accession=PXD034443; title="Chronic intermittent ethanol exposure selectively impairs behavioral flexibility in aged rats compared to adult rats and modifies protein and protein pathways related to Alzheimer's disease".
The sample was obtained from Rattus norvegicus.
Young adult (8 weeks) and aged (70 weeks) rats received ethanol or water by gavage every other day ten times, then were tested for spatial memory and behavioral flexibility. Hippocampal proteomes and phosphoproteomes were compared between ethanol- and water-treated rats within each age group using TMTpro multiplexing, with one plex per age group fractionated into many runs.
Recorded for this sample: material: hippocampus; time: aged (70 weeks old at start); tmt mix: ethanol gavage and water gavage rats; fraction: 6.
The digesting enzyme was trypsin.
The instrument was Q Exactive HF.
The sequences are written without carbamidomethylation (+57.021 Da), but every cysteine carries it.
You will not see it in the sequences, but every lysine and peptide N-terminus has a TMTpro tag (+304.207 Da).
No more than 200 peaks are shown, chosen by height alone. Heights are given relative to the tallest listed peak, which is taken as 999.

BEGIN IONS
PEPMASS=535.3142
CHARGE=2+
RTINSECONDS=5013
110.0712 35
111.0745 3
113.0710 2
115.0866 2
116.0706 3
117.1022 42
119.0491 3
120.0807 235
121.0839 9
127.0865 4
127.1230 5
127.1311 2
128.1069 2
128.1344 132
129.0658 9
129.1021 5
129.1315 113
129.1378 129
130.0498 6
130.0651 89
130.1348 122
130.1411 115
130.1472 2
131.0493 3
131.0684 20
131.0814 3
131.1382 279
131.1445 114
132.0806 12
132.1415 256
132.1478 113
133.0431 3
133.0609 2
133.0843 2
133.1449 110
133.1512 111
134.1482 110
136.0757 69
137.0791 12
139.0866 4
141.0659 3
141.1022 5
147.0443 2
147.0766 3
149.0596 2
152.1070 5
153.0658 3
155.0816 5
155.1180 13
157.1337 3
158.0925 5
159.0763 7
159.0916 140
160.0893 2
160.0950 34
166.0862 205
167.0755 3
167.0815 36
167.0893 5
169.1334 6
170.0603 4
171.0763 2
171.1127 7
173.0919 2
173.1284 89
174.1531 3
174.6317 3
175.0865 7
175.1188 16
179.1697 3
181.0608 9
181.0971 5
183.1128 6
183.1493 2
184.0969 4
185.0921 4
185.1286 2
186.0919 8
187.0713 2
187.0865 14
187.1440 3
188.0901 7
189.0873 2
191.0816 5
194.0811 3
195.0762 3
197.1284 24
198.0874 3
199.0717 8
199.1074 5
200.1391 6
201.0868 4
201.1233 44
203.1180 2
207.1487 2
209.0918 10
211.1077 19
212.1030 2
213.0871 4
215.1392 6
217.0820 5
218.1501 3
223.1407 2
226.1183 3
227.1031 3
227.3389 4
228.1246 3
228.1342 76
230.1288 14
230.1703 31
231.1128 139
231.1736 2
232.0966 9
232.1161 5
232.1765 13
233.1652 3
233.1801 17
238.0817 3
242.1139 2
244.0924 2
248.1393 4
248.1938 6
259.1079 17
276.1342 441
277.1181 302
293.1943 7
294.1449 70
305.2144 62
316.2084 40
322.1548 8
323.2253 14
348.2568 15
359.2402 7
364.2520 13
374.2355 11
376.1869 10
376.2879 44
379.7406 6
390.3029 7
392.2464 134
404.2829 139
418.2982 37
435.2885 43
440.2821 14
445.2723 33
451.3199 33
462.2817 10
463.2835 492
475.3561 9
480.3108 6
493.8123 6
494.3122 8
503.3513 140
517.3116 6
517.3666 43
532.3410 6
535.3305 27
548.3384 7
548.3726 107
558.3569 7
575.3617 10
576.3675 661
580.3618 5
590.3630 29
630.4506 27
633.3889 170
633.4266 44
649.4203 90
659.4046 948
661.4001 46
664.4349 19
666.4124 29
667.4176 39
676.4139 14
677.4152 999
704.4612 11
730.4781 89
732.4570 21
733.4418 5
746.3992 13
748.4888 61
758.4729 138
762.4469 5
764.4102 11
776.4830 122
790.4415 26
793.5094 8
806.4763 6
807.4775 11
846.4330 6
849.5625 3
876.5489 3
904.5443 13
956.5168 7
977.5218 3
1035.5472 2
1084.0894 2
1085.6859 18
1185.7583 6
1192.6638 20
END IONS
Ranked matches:
* SALTVQF [99%]
PTMs: only the fixed ones; Calculated monoisotopic mass: 1068.6140 Da; Precursor error: -0.1 ppm; Backbone bonds with an ion: 6 of 6; Measured neutral mass: 1068.614 Da; Peptide ends: one end was not made by the enzyme; Residues the ladder does not order: none
Matched peaks: 166.0862 = y1; 294.1449 = y2; 392.2464 = b1; 463.2835 = b2; 576.3675 = b3; 677.4152 = b4; 776.4830 = b5; 904.5443 = b6; 276.1342 = y2-H2O; 277.1181 = y2-NH3; 376.1869 = y3-NH3; 445.2723 = b2-H2O; 558.3569 = b3-H2O; 659.4046 = b4-H2O; 758.4729 = b5-H2O; 364.2520 = a1; 435.2885 = a2; 548.3726 = a3; 649.4203 = a4; 748.4888 = a5; 876.5489 = a6; 157.1337 = internal AL-CO; 173.1284 = internal TV-CO; 183.1128 = internal TV-H2O; 185.1286 = internal AL; 187.1440 = internal LT-CO; 197.1284 = internal LT-H2O; 200.1391 = internal VQ-CO; 201.1233 = internal TV; 215.1392 = internal LT; 228.1342 = internal VQ; 120.0807 = immonium F; 305.2144 = whole tag; 127.1230 = tag reporter; 127.1311 = tag reporter; 128.1344 = tag reporter; 129.1315 = tag reporter; 129.1378 = tag reporter; 130.1348 = tag reporter; 130.1411 = tag reporter; 130.1472 = tag reporter; 131.1382 = tag reporter; 131.1445 = tag reporter; 132.1415 = tag reporter; 132.1478 = tag reporter; 133.1449 = tag reporter; 133.1512 = tag reporter; 134.1482 = tag reporter; 121.0839 = immonium F M+1; 167.0893 = y1 M+1